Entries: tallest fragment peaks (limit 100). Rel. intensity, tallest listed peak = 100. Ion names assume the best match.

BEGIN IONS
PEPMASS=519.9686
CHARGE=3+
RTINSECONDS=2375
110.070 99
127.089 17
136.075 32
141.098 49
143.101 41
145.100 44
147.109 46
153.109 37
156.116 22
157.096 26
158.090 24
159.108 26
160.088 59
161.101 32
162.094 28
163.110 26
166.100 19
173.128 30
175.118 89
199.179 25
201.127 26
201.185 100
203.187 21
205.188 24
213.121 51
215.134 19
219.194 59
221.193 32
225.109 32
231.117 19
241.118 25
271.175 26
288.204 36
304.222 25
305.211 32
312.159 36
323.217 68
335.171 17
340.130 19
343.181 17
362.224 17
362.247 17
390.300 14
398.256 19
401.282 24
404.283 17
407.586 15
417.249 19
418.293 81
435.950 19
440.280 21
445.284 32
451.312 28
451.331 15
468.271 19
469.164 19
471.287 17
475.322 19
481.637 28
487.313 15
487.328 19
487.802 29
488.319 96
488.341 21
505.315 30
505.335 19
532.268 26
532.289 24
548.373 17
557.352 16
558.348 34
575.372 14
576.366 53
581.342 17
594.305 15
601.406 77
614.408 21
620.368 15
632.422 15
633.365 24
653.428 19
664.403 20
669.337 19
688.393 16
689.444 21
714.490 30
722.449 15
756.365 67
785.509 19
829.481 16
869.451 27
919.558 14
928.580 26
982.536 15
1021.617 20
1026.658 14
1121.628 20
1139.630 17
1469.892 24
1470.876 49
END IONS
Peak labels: 175.12 (y_1 +R), 288.20 (y_2 +L), 417.25 (y_3 +E), 532.27 (y_4 +D), 669.34 (y_5 +H), 335.17 (y_5^2+), 756.37 (y_6 +S), 869.45 (y_7 +L), 982.54 (y_8 +L), 418.29 (b_1 +[iTRAQ8plex]-L), 505.34 (b_2 +S), 576.37 (b_3 +A), 689.44 (b_4 +L), 158.09 (y_1-NH3), 271.18 (y_2-NH3), 487.31 (b_2-H2O), 558.35 (b_3-H2O), 390.30 (a_1), 548.37 (a_3), 110.07 (imm H)
Peptide candidates:
- [iTRAQ8plex]-LSALLSHDELR (confident, 99%)
Modified residues: an iTRAQ 8-plex tag on the N-terminus | Formula: C61[13C]7H116N19[15N]O21 | Monoisotopic mass: 1556.8829 Da | Precursor mass error: +0.7 ppm | Intensity explained: 24% | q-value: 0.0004 | Taxon: Mus musculus | Precursor neutral mass: 1556.884 Da

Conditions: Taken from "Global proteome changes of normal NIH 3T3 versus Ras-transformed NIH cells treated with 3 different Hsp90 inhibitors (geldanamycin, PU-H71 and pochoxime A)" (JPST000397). Sample origin: Mus musculus. Experimental condition: material: cultured fibroblast cells; time: 24 h treatment; medium: DMEM with 10% fetal bovine serum; mixed in run: normal NIH-3T3 and Ras-transformed NIH-3T3 cells treated with vehicle (DMSO), geldanamycin, PU-H71 or pochoxime A. Protein digestion was performed with trypsin. The data come from TripleTOF 5600.